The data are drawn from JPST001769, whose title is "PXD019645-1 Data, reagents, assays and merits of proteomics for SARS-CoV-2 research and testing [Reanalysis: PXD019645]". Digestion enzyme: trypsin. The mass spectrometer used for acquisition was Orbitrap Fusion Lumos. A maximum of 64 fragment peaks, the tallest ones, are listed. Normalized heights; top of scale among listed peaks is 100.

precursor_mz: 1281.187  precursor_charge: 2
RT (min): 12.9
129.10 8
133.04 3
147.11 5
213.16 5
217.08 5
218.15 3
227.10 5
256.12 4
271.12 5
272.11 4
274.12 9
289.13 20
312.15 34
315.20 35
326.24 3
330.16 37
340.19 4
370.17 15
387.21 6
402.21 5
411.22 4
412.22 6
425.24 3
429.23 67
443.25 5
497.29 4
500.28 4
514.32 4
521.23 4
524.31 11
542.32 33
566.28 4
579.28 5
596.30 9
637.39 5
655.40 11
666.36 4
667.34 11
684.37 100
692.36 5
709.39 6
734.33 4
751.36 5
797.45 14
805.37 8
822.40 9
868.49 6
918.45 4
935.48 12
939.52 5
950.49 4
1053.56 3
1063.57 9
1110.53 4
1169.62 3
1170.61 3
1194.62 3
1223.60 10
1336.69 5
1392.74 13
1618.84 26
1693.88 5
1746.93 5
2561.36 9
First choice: DTIVLLC[Carbamidomethyl]KPEPELNAAIPSANPAK [0.99]
Mods: carbamidomethylation on C7
Theoretical neutral mass: 2560.3571 Da
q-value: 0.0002
Stretches of unproven order: D1-T2, P9-E10, P11-L13, P18-S19, A20-N21
Annotated peaks: 129.10 = y1-H2O, 133.04 = imm(C(cam)), 147.11 = y1, 213.16 = internal IV, 217.08 = b2, 218.15 = y2, 227.10 = internal PE, 274.12 = internal LC[Carbamidomethyl], 289.13 = internal C[Carbamidomethyl]K, 312.15 = b3-H2O, 315.20 = y3, 326.24 = internal IVL, 330.16 = b3, 340.19 = internal PEL, 370.17 = internal PSAN, 387.21 = internal LLC[Carbamidomethyl], 402.21 = internal LC[Carbamidomethyl]K, 411.22 = b4-H2O, 412.22 = y4-NH3, 429.23 = b4, 500.28 = y5, 514.32 = a5, 524.31 = b5-H2O, 542.32 = b5, 566.28 = internal PEPEL, 596.30 = internal PELNAA, 637.39 = b6-H2O, 655.40 = b6, 666.36 = y7-H2O, 667.34 = y7-NH3, 684.37 = y7, 797.45 = y8, 868.49 = y9, 939.52 = y10, 1053.56 = y11, 1169.62 = b10, 1392.74 = y14, 1618.84 = y16, 1693.88 = b15, 1746.93 = y17, 2561.36 = prec